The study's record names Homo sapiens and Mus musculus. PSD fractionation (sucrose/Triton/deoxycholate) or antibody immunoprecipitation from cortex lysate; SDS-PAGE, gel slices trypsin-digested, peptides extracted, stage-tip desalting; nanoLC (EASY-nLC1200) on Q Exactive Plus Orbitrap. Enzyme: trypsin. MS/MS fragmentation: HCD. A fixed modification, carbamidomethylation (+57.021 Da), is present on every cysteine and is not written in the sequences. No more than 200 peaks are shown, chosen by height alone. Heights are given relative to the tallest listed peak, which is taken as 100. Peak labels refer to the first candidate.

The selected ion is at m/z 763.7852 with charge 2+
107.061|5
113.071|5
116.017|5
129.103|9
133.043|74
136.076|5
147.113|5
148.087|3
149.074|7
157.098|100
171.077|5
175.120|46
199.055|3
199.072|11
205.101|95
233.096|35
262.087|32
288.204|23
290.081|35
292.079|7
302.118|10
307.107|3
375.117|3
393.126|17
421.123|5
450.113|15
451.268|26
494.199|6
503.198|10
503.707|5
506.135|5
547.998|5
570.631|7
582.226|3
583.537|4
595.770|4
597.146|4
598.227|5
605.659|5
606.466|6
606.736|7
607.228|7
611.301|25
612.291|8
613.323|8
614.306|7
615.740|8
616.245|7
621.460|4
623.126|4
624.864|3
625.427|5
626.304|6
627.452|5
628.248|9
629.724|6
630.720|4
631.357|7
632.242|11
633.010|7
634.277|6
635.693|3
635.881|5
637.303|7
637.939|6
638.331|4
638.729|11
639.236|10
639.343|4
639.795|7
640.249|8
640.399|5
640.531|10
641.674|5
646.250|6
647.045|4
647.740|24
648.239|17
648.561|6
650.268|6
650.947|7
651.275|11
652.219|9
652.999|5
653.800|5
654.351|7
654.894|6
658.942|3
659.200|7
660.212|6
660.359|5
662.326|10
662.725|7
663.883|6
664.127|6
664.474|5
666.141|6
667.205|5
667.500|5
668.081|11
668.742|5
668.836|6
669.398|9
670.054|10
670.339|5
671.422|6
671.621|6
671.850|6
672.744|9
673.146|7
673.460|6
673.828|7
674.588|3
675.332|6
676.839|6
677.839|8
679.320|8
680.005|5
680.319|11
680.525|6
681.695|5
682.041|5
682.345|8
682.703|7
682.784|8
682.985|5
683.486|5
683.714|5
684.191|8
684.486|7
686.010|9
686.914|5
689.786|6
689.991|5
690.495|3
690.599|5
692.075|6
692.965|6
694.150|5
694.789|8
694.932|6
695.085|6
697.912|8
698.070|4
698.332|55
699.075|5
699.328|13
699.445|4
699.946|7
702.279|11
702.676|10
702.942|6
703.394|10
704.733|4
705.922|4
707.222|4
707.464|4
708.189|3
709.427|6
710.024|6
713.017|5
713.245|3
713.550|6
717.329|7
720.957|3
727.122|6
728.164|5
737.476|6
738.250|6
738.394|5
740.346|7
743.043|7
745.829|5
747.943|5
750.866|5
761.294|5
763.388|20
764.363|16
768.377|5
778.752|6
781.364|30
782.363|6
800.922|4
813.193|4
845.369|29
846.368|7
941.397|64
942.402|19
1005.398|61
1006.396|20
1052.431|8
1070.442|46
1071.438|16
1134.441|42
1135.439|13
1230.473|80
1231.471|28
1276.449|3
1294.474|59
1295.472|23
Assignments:
ion	m/z
y1 +R	175.120
y2 +L	288.204
y3 +Y	451.268
y4 +C	611.301
y5 +S	698.332
y6 +M[Oxidation]	845.369
y7 +C	1005.398
y7^2+	503.198
y8 +E	1134.441
y9 +C	1294.474
y9^2+	647.740
b2 +TM	233.096
b3 +C	393.126
y5-H2O	680.319
y6-CH4SO	781.364
y7-CH4SO	941.397
y7-H2O^2+	494.199
y8-CH4SO	1070.442
y9-CH4SO	1230.473
y9-CH4SO^2+	615.740
y9-H2O^2+	638.729
b3-H2O	375.117
a2	205.101
MCE internal	421.123
CEC internal	450.113
CECM[Oxidation] internal	597.146
immonium C(cam)	133.043
immonium Y	136.076
y9-CH4SO^2+ isotope	616.245
y9-H2O^2+ isotope	639.236
y9^2+ isotope	648.239
y6-CH4SO isotope	782.363
y6 isotope	846.368
y7-CH4SO isotope	942.402
y7 isotope	1006.396
y8-CH4SO isotope	1071.438
y8 isotope	1135.439
y9-CH4SO isotope	1231.471
y9 isotope	1295.472
Putative peptide: TMCECM[Oxidation]SCYLR - secure
Modifications: oxidation on M6
Share of listed intensity explained: 48%
Cleavages seen: 9 of 10
Measured neutral mass: 1525.556 Da
Order taken from the database: T1-M2